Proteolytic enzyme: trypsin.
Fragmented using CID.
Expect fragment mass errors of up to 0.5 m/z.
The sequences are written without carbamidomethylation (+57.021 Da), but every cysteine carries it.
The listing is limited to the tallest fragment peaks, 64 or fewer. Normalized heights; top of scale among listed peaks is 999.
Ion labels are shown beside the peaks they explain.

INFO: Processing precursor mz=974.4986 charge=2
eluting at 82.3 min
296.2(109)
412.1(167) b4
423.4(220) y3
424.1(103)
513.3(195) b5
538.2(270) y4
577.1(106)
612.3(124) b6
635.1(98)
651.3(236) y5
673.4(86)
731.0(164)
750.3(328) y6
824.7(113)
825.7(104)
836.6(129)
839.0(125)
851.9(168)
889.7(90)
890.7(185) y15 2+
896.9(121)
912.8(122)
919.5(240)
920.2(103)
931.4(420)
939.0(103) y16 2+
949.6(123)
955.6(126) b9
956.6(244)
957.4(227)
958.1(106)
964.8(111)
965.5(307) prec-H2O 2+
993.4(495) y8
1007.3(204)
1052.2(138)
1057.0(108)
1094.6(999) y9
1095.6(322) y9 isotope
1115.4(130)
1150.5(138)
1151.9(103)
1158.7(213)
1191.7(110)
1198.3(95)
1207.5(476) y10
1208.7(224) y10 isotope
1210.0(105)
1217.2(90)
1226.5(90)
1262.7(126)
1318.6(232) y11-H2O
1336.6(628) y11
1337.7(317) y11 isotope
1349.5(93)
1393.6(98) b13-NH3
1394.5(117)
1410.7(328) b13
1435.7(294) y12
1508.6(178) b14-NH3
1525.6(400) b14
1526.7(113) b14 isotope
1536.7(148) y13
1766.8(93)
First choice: APDQTVELTNEVIDYLK (prob. 0.99)
Modified residues: none | Elemental formula: C86H138N20O31 | Share of listed intensity explained: 59% | Precursor neutral mass: 1946.983 Da | Residues whose order the peaks leave open: D3-Q4, N10-E11, Y15-K17